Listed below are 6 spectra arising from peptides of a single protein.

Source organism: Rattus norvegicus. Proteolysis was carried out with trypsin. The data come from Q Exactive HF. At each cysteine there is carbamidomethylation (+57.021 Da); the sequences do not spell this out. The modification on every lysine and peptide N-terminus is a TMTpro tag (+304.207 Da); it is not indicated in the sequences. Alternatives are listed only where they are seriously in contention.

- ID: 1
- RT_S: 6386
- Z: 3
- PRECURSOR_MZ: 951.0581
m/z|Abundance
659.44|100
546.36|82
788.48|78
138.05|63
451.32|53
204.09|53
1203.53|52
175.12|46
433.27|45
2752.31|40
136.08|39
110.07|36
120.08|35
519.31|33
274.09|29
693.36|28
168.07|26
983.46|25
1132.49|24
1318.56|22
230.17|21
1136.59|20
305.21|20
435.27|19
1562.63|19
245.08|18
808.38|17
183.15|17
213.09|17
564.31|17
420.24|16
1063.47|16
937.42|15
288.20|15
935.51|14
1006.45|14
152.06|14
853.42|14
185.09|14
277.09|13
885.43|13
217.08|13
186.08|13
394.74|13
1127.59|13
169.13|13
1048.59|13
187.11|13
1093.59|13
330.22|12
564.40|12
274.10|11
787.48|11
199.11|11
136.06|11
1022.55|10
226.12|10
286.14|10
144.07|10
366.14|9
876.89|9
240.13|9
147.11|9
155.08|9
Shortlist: {"QIIEM[Oxidation]SADEDAS[Phospho]GS[Phospho]EDEEFIR": 0.99}
Peak labels: 120.08 is immonium F, 175.12 is y1, 274.10 is internal SAD, 288.20 is y2, 305.21 is cleaved tag, 433.27 is b1, 435.27 is y3, 546.36 is b2, 564.31 is y4, 659.44 is b3, 693.36 is y5, 788.48 is b4, 808.38 is y6, 935.51 is b5, 937.42 is y7, 1006.45 is y8-98, 1022.55 is b6, 1063.47 is y9-98, 1093.59 is b7

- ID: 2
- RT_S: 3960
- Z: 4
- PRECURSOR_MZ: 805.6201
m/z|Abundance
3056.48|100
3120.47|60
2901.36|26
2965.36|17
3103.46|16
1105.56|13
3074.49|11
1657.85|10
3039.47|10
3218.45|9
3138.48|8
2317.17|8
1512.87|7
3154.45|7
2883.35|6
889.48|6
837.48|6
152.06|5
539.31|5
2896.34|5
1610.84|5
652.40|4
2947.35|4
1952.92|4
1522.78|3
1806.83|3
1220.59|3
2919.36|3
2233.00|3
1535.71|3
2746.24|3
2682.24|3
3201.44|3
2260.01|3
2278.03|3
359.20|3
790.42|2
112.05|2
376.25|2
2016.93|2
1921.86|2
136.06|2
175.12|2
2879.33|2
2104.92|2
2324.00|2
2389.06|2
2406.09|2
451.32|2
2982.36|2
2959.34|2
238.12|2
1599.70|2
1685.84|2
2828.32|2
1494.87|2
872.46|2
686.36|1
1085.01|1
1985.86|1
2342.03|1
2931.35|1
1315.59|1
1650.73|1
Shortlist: {"AYLQGVAEDRDYM[Oxidation]S[Phospho]DSEVSSTRPSR": 0.99}
Peak labels: 175.12 is y1, 359.20 is y3, 376.25 is b1, 539.31 is b2, 652.40 is b3, 686.36 is y6-17, 790.42 is y7, 837.48 is b5, 872.46 is y8-17, 889.48 is y8, 1105.56 is y10, 1220.59 is y11, 1522.78 is b11, 1599.70 is y14-98, 1657.85 is a12, 1685.84 is b12, 1985.86 is y17-98, 2016.93 is b15-98, 2233.00 is b17-98, 2342.03 is y21-98, 2746.24 is y24-98, 2947.35 is b24-98

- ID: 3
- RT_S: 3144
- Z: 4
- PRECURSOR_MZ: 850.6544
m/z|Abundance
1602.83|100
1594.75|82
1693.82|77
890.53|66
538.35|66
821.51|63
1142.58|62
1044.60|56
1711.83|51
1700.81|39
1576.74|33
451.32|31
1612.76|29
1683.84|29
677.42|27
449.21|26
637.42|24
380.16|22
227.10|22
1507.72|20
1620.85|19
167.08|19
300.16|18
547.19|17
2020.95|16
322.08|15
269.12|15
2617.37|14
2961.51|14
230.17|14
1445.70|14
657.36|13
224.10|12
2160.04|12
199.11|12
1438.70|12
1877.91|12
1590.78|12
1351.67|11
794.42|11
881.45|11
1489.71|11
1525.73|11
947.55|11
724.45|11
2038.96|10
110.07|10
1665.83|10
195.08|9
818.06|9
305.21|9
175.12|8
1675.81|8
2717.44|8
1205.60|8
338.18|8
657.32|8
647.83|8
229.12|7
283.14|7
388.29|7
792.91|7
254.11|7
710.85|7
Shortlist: {"GSHAHSGPTSAGSSSVPS[Phospho]PGQPGS[Phospho]PSVSK": 0.98}
Peak labels: 110.07 is immonium H, 199.11 is internal PT, 283.14 is internal PGQ, 305.21 is cleaved tag, 322.08 is internal S[Phospho]PG, 451.32 is y1, 538.35 is y2, 547.19 is internal PS[Phospho]PGQ, 637.42 is y3, 647.83 is b11^2, 657.36 is b4, 710.85 is b13-18^2, 724.45 is y4, 794.42 is b5, 821.51 is y5, 881.45 is b6, 890.53 is y6-98, 947.55 is y7-98, 1044.60 is y8-98, 1142.58 is y8, 1205.60 is b10-18, 1351.67 is b12, 1438.70 is b13, 1507.72 is b14-18, 1525.73 is b14, 1590.78 is y13-98, 1594.75 is b15-18, 1612.76 is b15, 1683.84 is a16, 1693.82 is b16-18, 1711.83 is b16, 1877.91 is b18-98, 2160.04 is b21-98

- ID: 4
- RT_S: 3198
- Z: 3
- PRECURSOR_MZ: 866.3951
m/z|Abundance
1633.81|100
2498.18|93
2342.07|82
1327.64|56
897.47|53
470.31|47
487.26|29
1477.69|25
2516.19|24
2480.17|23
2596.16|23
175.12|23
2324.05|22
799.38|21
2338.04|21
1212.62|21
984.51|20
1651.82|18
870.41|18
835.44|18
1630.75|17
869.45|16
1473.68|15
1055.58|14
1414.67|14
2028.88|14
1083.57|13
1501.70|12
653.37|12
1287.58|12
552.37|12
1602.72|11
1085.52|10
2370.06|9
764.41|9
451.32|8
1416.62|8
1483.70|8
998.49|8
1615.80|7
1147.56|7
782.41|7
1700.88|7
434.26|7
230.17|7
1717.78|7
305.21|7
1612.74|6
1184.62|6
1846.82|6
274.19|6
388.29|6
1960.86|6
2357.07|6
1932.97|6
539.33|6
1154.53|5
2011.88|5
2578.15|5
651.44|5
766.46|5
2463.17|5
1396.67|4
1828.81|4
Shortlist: {"RASYDSVEDSSESENS[Phospho]PVVR": 0.99}
Peak labels: 175.12 is y1, 274.19 is y2, 305.21 is cleaved tag, 470.31 is y4, 539.33 is y5-98, 653.37 is y6-98, 782.41 is y7-98, 869.45 is y8-98, 897.47 is b5, 984.51 is b6, 998.49 is y9-98, 1055.58 is a7, 1083.57 is b7, 1085.52 is y10-98, 1184.62 is a8, 1212.62 is b8, 1287.58 is y12-98, 1327.64 is b9, 1396.67 is b10-18, 1414.67 is b10, 1416.62 is y13-98, 1483.70 is b11-18, 1501.70 is b11, 1602.72 is y15-98, 1612.74 is b12-18, 1630.75 is b12, 1717.78 is b13, 1828.81 is b14-18, 1846.82 is b14, 1960.86 is b15

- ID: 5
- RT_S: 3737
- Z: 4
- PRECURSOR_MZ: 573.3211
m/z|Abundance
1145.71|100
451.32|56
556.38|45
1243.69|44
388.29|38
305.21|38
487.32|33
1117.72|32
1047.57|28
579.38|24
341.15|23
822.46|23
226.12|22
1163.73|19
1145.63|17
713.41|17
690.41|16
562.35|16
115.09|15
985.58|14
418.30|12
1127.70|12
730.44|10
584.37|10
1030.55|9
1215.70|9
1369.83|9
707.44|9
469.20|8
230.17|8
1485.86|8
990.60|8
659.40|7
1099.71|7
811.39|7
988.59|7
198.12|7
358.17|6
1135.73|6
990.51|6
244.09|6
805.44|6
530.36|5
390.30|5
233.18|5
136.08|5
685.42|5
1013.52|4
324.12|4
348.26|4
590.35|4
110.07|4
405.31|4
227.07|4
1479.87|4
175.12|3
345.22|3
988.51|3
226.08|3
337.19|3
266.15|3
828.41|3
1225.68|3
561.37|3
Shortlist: {"IS[Phospho]PEKPQDQQK": 0.99}
Peak labels: 198.12 is internal PQ-28, 226.12 is internal PQ, 244.09 is internal QD, 305.21 is cleaved tag, 341.15 is internal PQD, 390.30 is a1, 418.30 is b1, 451.32 is y1, 469.20 is internal PQDQ, 487.32 is b2-98, 530.36 is internal KP, 561.37 is y2-18, 562.35 is y2-17, 579.38 is y2, 584.37 is b3-98, 659.40 is internal PEK, 690.41 is y3-17, 707.44 is y3, 713.41 is b4-98, 805.44 is y4-17, 811.39 is b4, 822.46 is y4, 1030.55 is y6-17, 1047.57 is y6, 1145.63 is precursor^2, 1145.71 is b5-98, 1215.70 is a5, 1225.68 is b5-18, 1243.69 is b5, 1479.87 is y7, 1485.86 is b8-98

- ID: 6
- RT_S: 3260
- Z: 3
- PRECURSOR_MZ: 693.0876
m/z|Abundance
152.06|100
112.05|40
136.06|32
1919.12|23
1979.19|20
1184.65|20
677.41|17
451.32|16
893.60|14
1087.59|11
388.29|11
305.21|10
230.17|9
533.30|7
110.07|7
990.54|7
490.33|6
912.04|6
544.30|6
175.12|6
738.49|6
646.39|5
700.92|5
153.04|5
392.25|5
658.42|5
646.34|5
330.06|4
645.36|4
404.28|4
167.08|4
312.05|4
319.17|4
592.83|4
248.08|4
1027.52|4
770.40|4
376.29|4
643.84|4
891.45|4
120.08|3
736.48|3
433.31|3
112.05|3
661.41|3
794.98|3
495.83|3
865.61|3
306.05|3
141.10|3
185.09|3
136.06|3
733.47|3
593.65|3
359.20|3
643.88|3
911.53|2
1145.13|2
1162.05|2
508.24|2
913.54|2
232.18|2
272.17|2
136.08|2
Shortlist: {"VGKPPPSEPEK": 0.99}
Peak labels: 305.21 is cleaved tag, 376.29 is a1, 404.28 is b1, 433.31 is a2, 451.32 is y1, 495.83 is b4^2, 508.24 is internal PPPSE, 544.30 is y7^2, 592.83 is y8^2, 677.41 is y3, 700.92 is b8^2, 865.61 is a3, 893.60 is b3, 990.54 is y6, 1087.59 is y7, 1184.65 is y8

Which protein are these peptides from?
Protein piccolo (Pclo, Q9JKS6).